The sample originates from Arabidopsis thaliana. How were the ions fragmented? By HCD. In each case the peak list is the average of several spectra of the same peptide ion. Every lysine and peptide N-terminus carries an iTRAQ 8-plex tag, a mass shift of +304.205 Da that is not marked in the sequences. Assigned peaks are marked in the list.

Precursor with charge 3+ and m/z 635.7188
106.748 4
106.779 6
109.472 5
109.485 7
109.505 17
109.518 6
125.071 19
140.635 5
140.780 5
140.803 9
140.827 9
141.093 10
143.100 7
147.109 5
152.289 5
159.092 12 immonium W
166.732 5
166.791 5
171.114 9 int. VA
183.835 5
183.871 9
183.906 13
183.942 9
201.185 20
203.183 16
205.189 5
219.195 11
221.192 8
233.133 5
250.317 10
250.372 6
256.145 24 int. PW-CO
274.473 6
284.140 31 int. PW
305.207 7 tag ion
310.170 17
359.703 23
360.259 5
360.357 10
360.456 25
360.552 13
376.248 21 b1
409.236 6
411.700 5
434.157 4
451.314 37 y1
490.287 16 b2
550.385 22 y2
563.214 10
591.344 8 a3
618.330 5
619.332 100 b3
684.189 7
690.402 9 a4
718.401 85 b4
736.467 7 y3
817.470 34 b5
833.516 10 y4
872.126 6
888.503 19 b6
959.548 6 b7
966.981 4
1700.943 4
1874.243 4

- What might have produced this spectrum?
  ANEVVAALPWVK, 0.99

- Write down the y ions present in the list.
  y1, y2, y3 and y4.

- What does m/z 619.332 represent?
  The ion b3 accounts for m/z 619.332: the first 3 residues (ANE), charge 1+.

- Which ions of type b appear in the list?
  b1, b2, b3, b4, b5, b6 and b7.